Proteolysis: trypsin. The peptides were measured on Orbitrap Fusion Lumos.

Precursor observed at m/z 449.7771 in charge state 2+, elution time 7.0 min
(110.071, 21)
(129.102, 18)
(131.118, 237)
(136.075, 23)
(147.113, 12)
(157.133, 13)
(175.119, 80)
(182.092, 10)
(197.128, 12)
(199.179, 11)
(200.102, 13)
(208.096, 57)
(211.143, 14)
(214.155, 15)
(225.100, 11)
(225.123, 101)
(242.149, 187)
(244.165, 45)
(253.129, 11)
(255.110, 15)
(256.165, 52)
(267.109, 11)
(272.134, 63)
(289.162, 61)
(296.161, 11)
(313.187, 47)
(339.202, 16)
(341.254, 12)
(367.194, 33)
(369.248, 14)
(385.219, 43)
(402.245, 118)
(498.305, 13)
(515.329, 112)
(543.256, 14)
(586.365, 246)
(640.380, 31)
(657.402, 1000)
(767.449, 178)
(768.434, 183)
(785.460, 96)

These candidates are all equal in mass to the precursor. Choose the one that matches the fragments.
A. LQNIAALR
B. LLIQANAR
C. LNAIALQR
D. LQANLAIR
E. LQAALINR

E (LQAALINR). Match counts for b and y ions: 4 for A, 2 for B, 2 for C, 6 for D and 9 for E.

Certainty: very strong, 99%
Fragment assignments:
175.119: y1
200.102: internal-QA
214.155: a2
225.123: b2-NH3
242.149: b2
256.165: internal-AAL
272.134: y2-NH3
289.162: y2
296.161: b3-NH3
313.187: b3
367.194: b4-NH3
369.248: internal-AALI
385.219: y3-NH3
402.245: y3
498.305: y4-NH3
515.329: y4
586.365: y5
640.380: y6-NH3
657.402: y6
768.434: y7-NH3
785.460: y7